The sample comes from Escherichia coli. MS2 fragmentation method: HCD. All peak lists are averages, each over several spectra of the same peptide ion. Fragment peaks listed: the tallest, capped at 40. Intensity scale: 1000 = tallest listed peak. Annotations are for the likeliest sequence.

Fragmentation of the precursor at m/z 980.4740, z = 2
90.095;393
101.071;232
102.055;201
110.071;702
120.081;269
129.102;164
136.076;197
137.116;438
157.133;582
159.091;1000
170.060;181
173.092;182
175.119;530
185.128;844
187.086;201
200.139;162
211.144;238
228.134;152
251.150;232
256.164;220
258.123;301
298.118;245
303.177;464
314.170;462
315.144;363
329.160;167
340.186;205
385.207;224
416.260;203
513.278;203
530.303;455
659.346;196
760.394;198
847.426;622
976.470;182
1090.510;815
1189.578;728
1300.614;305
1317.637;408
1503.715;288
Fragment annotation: Imm-E = 102.055, a(2) = 157.133, Imm-W = 159.091, y(1) = 175.119, b(2) = 185.128, int(NI-CO) = 200.139, int(NI) = 228.134, int(AW) = 258.123, y(3) = 303.177, b(3) = 314.170, int(AAW) = 329.160, b(4) = 385.207, y(4) = 416.260, y(5)-NH3 = 513.278, y(5) = 530.303, y(6) = 659.346, y(7) = 760.394, y(8) = 847.426, y(9) = 976.470, y(10) = 1090.510, y(11) = 1189.578, y(12)-H2O = 1300.614
Possible identities:
1. IAEAAWQ(+0.98)VNESTENIGAR [0.99]
Mods: deamidation on Q7; Elemental formula: C83H130N24O31; Cleavages seen: 13 of 17; Protein match: ATP-dependent protease ATPase subunit HslU (hslU, P0A6H5)